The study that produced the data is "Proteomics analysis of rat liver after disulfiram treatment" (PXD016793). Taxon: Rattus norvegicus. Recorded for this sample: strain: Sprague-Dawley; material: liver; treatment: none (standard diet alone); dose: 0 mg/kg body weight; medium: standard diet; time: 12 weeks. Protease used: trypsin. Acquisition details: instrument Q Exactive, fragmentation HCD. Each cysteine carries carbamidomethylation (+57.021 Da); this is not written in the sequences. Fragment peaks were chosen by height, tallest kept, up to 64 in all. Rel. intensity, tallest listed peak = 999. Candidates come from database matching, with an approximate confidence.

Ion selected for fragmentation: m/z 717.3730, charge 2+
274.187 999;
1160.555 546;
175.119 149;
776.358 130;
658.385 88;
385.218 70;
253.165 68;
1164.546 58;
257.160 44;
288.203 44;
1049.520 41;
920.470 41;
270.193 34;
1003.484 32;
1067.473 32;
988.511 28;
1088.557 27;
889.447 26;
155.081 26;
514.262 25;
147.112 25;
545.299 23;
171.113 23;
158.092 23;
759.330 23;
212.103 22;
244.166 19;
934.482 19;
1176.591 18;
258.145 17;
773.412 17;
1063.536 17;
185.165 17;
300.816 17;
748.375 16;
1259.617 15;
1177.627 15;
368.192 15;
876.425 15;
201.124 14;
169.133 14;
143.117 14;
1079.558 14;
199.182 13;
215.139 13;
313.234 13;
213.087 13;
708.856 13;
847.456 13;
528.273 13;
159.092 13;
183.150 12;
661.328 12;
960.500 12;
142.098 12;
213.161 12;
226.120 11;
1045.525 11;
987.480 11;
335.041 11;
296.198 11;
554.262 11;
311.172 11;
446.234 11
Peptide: LRDEFDIVGDVR, probability 99%
PTMs: none | Formula: C62H100N18O21 | Error: +0.3 ppm | Backbone bonds with an ion: 10 of 11 | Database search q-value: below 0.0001 | From protein: Alanine--glyoxylate aminotransferase 2, mitochondrial (Agxt2, Q64565) | Position in protein: 419-430 | Taxon: Rattus norvegicus | Precursor neutral mass: 1432.731 Da
Explained peaks: y1-NH3 (158.092); y1 (175.119); IV-CO internal (185.165); IV internal (213.161); b2-NH3 (253.165); y2-NH3 (257.160); b2 (270.193); y2 (274.187); b3-NH3 (368.192); b3 (385.218); y4 (446.234); b4 (514.262); y5-NH3 (528.273); y5 (545.299); y6 (658.385); b5 (661.328); parent-NH3++ (708.856); b6-NH3 (759.330); y7 (773.412); b6 (776.358); b7 (889.447); y8 (920.470); b8 (988.511); b9 (1045.525); y9 (1049.520); b10 (1160.555); y10 (1164.546); b11 (1259.617)